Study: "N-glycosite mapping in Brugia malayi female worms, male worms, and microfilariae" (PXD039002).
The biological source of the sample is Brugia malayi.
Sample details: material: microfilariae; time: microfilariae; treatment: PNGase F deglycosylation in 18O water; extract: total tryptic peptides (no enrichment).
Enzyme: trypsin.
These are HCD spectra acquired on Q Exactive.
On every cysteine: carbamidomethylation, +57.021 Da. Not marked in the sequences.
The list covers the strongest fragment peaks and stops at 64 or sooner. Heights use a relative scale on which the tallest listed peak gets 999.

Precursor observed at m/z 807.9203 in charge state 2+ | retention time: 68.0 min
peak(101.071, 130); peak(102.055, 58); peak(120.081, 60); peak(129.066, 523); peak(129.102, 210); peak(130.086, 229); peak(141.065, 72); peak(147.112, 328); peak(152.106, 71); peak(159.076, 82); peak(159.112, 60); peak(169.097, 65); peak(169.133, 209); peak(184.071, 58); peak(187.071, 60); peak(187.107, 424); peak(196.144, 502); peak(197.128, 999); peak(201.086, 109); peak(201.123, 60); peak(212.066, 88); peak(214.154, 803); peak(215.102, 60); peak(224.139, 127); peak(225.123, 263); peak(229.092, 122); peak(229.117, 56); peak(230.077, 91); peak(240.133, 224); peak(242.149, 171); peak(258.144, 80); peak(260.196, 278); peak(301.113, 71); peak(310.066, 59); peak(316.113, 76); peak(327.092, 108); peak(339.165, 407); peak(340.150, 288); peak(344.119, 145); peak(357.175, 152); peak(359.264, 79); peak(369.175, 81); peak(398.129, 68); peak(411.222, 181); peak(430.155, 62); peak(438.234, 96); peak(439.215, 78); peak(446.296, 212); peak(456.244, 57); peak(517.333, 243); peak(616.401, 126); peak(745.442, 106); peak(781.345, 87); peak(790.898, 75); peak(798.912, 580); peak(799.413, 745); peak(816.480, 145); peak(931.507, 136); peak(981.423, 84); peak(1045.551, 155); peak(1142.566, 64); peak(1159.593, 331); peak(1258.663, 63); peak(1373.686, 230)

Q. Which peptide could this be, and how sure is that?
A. QIDVNNDAEVASVIK, almost certain

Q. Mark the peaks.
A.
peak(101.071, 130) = a1; peak(102.055, 58) = imm E; peak(120.081, 60) = ?; peak(129.066, 523) = ?; peak(129.102, 210) = y1-18; peak(130.086, 229) = y1-17; peak(141.065, 72) = internal AS-18; peak(147.112, 328) = y1; peak(152.106, 71) = ?; peak(159.076, 82) = internal AS; peak(159.112, 60) = internal SV-28; peak(169.097, 65) = internal SV-18; peak(169.133, 209) = ?; peak(184.071, 58) = ?; peak(187.071, 60) = internal DA; peak(187.107, 424) = internal SV; peak(196.144, 502) = ?; peak(197.128, 999) = ?; peak(201.086, 109) = internal AE; peak(201.123, 60) = internal ID-28; peak(212.066, 88) = ?; peak(214.154, 803) = a2; peak(215.102, 60) = internal DV; peak(224.139, 127) = b2-18; peak(225.123, 263) = b2-17; peak(229.092, 122) = internal NN; peak(229.117, 56) = internal ID; peak(230.077, 91) = internal ND; peak(240.133, 224) = internal VAS-18; peak(242.149, 171) = b2; peak(258.144, 80) = internal VAS; peak(260.196, 278) = y2; peak(301.113, 71) = internal NDA; peak(310.066, 59) = ?; peak(316.113, 76) = internal DAE; peak(327.092, 108) = ?; peak(339.165, 407) = b3-18; peak(340.150, 288) = b3-17; peak(344.119, 145) = internal NND; peak(357.175, 152) = b3; peak(359.264, 79) = y3; peak(369.175, 81) = ?; peak(398.129, 68) = ?; peak(411.222, 181) = ?; peak(430.155, 62) = internal NDAE; peak(438.234, 96) = b4-18; peak(439.215, 78) = b4-17; peak(446.296, 212) = y4; peak(456.244, 57) = b4; peak(517.333, 243) = y5; peak(616.401, 126) = y6; peak(745.442, 106) = y7; peak(781.345, 87) = b7-18; peak(790.898, 75) = ?; peak(798.912, 580) = parent-18^2; peak(799.413, 745) = parent-18^2 isotope; peak(816.480, 145) = y8; peak(931.507, 136) = y9; peak(981.423, 84) = b9-18; peak(1045.551, 155) = y10; peak(1142.566, 64) = y11-17; peak(1159.593, 331) = y11; peak(1258.663, 63) = y12; peak(1373.686, 230) = y13

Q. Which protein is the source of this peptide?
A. T-complex protein 1 subunit gamma (bma-cct-3, A0A0K0IYP4), residues 147 to 161.

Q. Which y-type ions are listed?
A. y1, y2, y3, y4, y5, y6, y7, y8, y9, y10, y11, y12 and y13.